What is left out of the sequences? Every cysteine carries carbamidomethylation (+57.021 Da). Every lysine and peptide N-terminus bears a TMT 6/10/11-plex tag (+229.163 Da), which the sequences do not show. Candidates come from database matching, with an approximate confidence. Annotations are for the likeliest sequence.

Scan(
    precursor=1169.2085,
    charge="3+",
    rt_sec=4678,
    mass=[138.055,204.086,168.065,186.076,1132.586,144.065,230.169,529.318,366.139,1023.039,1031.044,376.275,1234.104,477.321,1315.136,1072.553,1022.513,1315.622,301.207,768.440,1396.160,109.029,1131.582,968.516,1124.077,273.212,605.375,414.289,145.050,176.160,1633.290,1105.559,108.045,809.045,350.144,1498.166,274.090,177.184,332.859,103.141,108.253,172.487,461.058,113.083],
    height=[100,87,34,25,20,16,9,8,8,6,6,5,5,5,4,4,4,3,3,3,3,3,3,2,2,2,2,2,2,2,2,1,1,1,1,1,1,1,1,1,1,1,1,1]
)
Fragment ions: HexNAc fragment 138.055, HexNAc fragment 144.065, HexNAc-2H2O 168.065, HexNAc-H2O 186.076, HexNAc 204.086, intact tag 230.169, a1 273.212, b1 301.207, HexHexNAc 366.139, y1 376.275, b2 414.289, y2 477.321, b3 529.318, y3 605.375, y4 768.440, y6 968.516, Y0²⁺ 1031.044, y7 1131.582, Y1²⁺ 1132.586, Y2²⁺ 1234.104, Y3²⁺ 1315.136, Y4²⁺ 1396.160
Putative IDs:
1. ALDNSSLYAEYQTK carrying about 1445 Da of N-glycan of unsettled composition - high, 90%
Observed mass: 3504.604 Da

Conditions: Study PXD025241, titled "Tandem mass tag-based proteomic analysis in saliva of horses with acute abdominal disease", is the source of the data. Taxonomy: Equus caballus. Sample conditions: material: saliva; mixed conditions: acute abdominal disease and healthy horses with pooled internal standard. Proteins were proteolysed with trypsin. What were the spectra measured on? Q Exactive Plus.